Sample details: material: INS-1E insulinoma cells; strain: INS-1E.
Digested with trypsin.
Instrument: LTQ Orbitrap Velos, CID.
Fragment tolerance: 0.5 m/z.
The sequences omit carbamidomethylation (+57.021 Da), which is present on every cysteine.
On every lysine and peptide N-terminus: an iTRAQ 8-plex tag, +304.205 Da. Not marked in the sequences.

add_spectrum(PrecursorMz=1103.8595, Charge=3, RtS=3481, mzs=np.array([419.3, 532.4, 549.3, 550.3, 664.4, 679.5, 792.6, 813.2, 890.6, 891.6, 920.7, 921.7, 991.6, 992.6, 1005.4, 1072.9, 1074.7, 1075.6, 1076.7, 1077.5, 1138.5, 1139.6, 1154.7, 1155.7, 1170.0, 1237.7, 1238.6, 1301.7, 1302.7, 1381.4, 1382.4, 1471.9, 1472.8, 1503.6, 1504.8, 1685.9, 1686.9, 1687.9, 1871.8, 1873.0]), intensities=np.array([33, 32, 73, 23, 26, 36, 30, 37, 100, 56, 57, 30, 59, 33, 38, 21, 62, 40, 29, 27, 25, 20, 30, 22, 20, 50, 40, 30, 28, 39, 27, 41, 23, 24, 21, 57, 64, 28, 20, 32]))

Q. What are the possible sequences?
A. NIFLQYASTEVDGEHYM(ox)TPEDFVQR
Match confidence: 0.99

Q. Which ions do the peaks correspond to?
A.
  419.3 b1
  532.4 b2
  549.3 y4
  550.3 y4 iso1
  664.4 y5
  679.5 b3
  792.6 b4
  813.2 y13^2
  890.6 y7
  891.6 y7 iso1
  920.7 b5
  921.7 b5 iso1
  991.6 y8
  992.6 y8 iso1
  1005.4 b15^2
  1077.5 b16-18^2
  1138.5 y9
  1139.6 y9 iso1
  1154.7 b7
  1155.7 b7 iso1
  1301.7 y10
  1302.7 y10 iso1
  1381.4 b21^2
  1471.9 b10
  1472.8 b10 iso1
  1685.9 b12
  1686.9 b12 iso1